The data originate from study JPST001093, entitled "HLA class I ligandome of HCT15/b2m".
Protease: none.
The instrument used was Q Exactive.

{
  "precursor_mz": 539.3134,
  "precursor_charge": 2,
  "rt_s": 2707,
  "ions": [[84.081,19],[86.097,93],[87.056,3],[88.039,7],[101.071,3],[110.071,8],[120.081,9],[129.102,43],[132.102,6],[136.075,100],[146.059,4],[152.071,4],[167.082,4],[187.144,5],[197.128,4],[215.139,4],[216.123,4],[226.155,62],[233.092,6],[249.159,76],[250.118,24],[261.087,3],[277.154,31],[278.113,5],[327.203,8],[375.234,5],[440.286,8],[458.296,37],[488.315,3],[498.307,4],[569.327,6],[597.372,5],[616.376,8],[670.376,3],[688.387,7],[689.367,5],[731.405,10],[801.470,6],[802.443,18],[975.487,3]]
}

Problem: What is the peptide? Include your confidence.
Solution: LYITEPKTI [high]

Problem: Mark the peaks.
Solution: Imm-K-NH3 = 84.08, Imm-L/I = 86.10, y1 = 132.10, Imm-Y = 136.08, y2-H2O = 215.14, int PK = 226.16, a2 = 249.16, b2 = 277.15, int PKT = 327.20, y4-H2O = 440.29, y4 = 458.30, y5-H2O = 569.33, y6-H2O = 670.38, y6 = 688.39, y7 = 801.47
Further peaks fit a co-eluting peptide: NYADQISRL, 2+, precursor 540.28. Ions: b2 = 278.11, y3 = 375.23, y4 = 488.32, y5 = 616.38, y6 = 731.41, y7 = 802.44